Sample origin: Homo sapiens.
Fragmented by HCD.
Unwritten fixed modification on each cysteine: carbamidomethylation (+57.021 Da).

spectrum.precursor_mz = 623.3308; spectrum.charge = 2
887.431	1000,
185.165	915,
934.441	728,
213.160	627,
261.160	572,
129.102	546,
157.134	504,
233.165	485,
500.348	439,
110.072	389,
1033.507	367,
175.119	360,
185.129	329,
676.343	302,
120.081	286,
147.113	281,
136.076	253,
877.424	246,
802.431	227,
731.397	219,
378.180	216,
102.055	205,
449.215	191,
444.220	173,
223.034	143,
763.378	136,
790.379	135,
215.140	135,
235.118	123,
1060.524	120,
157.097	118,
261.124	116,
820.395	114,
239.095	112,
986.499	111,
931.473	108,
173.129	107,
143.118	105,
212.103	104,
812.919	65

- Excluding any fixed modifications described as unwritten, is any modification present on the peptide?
  None.

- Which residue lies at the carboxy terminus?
  Lysine, written K.

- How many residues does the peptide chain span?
  14 residues long.

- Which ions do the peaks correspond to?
  129.102 y1-H2O | 147.113 y1 | 185.165 a2 | 213.160 b2 | 378.180 y3 | 449.215 y4 | 676.343 y7 | 763.378 y8 | 820.395 y9 | 877.424 y10 | 934.441 y11 | 1033.507 y12

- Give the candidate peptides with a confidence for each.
  LVVGGGSGGLACAK, probability 0.90

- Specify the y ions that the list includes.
  y1, y3, y4, y7, y8, y9, y10, y11 and y12.

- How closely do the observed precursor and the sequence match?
  The expected m/z is 623.3346, making the error -6.1 ppm.

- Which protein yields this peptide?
  Thioredoxin reductase 2, mitochondrial (TXNRD2, Q9NNW7), residues 43 to 56.